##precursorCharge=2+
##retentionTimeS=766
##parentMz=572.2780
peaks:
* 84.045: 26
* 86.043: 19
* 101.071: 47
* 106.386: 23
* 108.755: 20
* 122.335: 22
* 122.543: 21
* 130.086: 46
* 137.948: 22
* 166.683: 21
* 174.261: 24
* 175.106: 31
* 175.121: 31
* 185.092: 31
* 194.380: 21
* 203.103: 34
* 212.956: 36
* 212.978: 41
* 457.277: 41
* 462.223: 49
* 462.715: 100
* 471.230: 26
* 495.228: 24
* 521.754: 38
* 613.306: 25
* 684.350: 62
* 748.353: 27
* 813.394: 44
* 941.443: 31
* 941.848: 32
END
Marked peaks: y1 +R at 175.121; y5 at 684.350; y6 +E at 813.394; y7++ +Q at 471.230; y8++ +T at 521.754; b2 +TT at 203.103; y7-H2O++ at 462.223; y7-NH3++ at 462.715; b2-H2O at 185.092; a2 at 175.106; immonium E-H2O at 84.045; immonium Q at 101.071
Possible identities:
  TTQEAFM[Dioxidation]KR (0.90)
PTMs: dioxidation on M7
Elemental formula: C47H78N14O17S
Explained intensity: 51%
From protein: Fructose-bisphosphate aldolase B (ALDOB, Q3T0S5)
Location: 323-331
Species: Bos taurus
Observed mass: 1142.541 Da
Residues whose order the peaks leave open: A5-K8

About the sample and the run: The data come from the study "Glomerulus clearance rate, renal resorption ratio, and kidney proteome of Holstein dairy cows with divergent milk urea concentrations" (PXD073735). Organism(s): Bos taurus. The proteins had been digested by trypsin. The instrument used was Q Exactive HF.